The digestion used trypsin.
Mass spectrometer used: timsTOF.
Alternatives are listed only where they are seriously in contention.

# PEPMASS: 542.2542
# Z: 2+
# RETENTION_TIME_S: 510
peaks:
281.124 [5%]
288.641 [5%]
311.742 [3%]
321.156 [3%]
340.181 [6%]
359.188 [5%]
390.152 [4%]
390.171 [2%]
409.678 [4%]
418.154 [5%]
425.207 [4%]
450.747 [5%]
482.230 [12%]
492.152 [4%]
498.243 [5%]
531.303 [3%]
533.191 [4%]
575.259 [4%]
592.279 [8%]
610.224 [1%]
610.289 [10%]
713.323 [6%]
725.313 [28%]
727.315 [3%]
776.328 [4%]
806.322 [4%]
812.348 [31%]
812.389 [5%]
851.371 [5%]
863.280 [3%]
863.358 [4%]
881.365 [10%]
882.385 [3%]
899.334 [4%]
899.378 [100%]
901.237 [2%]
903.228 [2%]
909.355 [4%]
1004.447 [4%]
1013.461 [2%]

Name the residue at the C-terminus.
It is arginine (R).

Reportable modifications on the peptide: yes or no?
No modifications to list.

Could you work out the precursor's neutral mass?
Mass (neutral) 1082.494 Da, computed as (m/z − 1.00728) × 2.

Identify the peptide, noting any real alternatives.
ALSSDQGSYR, 99%

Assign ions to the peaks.
* 425.21 = y3 +SYR
* 482.23 = y4 +G
* 610.29 = y5 +Q
* 725.31 = y6 +D
* 812.35 = y7 +S
* 899.38 = y8 +S
* 359.19 = b4
* 321.16 = y2-NH3
* 592.28 = y5-H2O
* 881.37 = y8-H2O
* 418.15 = SSDQ internal

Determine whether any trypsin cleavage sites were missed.
Zero.

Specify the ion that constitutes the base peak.
m/z 899.378 is due to y8, that is, the last 8 residues (SSDQGSYR), charge 1+.

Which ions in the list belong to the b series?
b4.

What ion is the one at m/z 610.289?
m/z 610.289 = y5; the last 5 residues (QGSYR), charge 1+.